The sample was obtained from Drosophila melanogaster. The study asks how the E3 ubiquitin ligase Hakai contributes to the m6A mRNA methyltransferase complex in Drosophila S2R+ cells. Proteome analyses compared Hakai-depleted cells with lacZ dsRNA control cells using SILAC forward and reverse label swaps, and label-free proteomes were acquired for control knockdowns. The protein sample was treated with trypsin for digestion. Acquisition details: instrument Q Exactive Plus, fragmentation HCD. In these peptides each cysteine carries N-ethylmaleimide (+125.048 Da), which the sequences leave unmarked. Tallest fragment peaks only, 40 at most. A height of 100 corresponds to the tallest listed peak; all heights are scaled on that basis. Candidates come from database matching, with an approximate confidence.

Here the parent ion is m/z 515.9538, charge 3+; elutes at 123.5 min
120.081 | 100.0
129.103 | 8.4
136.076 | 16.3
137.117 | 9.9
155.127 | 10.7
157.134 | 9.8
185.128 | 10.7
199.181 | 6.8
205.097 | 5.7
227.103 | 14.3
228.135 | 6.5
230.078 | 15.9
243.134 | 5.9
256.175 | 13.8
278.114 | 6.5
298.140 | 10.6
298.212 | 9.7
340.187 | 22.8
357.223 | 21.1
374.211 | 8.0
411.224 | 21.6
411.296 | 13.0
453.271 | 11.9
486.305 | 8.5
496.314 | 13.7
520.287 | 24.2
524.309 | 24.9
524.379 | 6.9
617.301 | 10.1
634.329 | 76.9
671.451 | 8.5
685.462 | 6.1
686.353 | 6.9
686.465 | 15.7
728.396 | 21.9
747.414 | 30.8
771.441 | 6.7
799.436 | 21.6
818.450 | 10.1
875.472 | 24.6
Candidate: APELIFGAINYTTK(+8.01) (99%)
PTMs: a heavy SILAC label on K14; Formula: C66[13C]6H112N14[15N]2O21; Theoretical neutral mass: 1544.8330 Da; Precursor mass error: +4.2 ppm; Share of listed intensity explained: 84%; Observed mass: 1544.840 Da; Order not shown by the fragments: A1-E3
Ions assigned:
120.081	imm. F
136.076	imm. Y
137.117	y1-H2O
155.127	y1
157.134	AI-CO internal
185.128	AI internal
205.097	FG internal
227.103	PE internal
228.135	IN internal
243.134	EL internal
256.175	y2
278.114	NY internal
298.140	b3
340.187	PEL internal
357.223	y3
374.211	y6++
411.224	b4
453.271	PELI internal
496.314	a5
520.287	y4
524.309	b5
617.301	y5-NH3
634.329	y5
728.396	b7
747.414	y6
771.441	a8
799.436	b8
818.450	y7
875.472	y8